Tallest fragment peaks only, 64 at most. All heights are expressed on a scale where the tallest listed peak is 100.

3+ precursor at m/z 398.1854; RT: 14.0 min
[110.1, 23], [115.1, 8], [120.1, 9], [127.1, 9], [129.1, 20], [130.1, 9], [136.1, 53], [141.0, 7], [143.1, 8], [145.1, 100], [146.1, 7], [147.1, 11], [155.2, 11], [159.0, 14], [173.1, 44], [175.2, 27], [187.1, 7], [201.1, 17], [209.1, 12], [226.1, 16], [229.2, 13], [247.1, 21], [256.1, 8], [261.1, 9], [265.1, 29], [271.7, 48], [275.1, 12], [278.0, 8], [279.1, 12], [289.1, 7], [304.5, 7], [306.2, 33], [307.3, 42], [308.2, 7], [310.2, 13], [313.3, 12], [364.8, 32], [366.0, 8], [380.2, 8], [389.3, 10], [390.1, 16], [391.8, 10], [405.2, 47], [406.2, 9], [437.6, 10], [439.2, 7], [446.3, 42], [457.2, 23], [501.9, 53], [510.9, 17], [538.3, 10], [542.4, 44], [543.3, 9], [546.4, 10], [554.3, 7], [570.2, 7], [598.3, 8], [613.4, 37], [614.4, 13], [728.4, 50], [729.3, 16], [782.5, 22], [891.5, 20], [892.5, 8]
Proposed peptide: TAEYDAHVMR (confident, 99%)
PTMs: none
Elemental formula: C50H77N15O17S
Mass error: +0.1 ppm
Matched intensity: 60%
Backbone bonds with an ion: 9 of 9
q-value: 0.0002
Organism: Nitratidesulfovibrio vulgaris
Precursor neutral mass: 1191.534 Da
Order not shown by the fragments: none
Fragment annotation: 110.1: immonium H, 136.1: immonium Y, 145.1: a2, 155.2: b2-H2O, 173.1: b2, 175.2: y1, 271.7: y4++, 289.1: y2-NH3, 306.2: y2, 307.3: y5++, 364.8: y6++, 405.2: y3, 406.2: y3 M+1, 446.3: y7++, 510.9: y8++, 542.4: y4, 543.3: y4 M+1, 546.4: y9++, 613.4: y5, 614.4: y5 M+1, 728.4: y6, 729.3: y6 M+1, 891.5: y7, 892.5: y7 M+1

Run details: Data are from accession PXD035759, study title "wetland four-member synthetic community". Conditions of this sample: organism: Ruminiclostridium cellulolyticum + Desulfovibrio vulgaris + Methanospirillum hungatei + Methanosaeta concilii; strain: H10 + Hildenborough + JF-1 + GP6; material: cells (quad-culture cell pellet); medium: modified VM medium with 10 g/L cellulose. The peptides result from digestion with trypsin. These are HCD spectra acquired on LTQ Orbitrap Elite. Fragment masses are of low resolution, good to about 0.5 m/z.